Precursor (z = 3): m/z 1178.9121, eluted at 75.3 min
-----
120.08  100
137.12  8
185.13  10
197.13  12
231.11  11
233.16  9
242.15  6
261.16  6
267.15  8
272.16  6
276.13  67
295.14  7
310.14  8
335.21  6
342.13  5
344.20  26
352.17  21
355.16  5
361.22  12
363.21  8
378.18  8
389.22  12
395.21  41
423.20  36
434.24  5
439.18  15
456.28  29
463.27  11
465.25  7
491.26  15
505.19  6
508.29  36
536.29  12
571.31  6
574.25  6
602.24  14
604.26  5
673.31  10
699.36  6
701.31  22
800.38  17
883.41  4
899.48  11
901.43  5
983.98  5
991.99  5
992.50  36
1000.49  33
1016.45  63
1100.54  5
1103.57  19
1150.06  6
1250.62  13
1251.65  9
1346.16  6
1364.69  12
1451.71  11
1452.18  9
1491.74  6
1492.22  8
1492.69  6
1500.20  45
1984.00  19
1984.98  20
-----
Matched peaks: 185.13 y(1) +R(+10) | 272.16 y(2) +S | 456.28 y(4) +AL | 571.31 y(5) +D | 699.36 y(6) +Q | 899.48 y(8) +SL | 1103.57 y(10) +GF | 1250.62 y(11) +F | 1364.69 y(12) +N | 1984.00 y(17) | 992.50 y(17)++ | 1100.54 y(19)++ +TD | 1150.06 y(20)++ +V | 1451.71 y(25)++ | 276.13 b(3) +AGF | 423.20 b(4) +F | 536.29 b(5) +L | 983.98 y(17)-NH3++ | 395.21 a(4) | 508.29 a(5) | 233.16 int(FL-CO) | 242.15 int(LQ) | 261.16 int(FL) | 267.15 int(FF-CO) | 295.14 int(FF) | 310.14 int(PPD) | 342.13 int(PDE) | 352.17 int(GFF) | 355.16 int(PEQ) | 439.18 int(PPDE) | 465.25 int(GFFL) | 505.19 int(PDEY) | 602.24 int(PPDEY) | 604.26 int(PDEYV) | 701.31 int(PPDEYV) | 120.08 immonium F
Proposed sequence: AGFFLPPDEYVVTDPEQEK(+8)NFGFSLQDALSR(+10)
Certainty: confident, 99%
Elemental formula: C149[13C]12H234N32[15N]6O51; Monoisotopic mass: 3533.7110 Da; Taxon: Homo sapiens; Observed mass: 3533.714 Da; Order taken from the database: A1-F3, P7-V11, T13-D14, P15-K19, G22-F23, S24-L25, A28-L29

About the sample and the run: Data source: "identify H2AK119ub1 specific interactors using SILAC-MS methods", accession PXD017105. Sample from Homo sapiens. Conditions of this sample: strain: HEK293T; material: nuclear extract pull-down; extract: mononucleosome pull-down, in-gel digest; bait: H2AK119ub1 mononucleosome and unmodified H2A mononucleosome mixed. Proteins were subjected to digestion with trypsin. Fragment spectra were generated by HCD and measured on Q Exactive.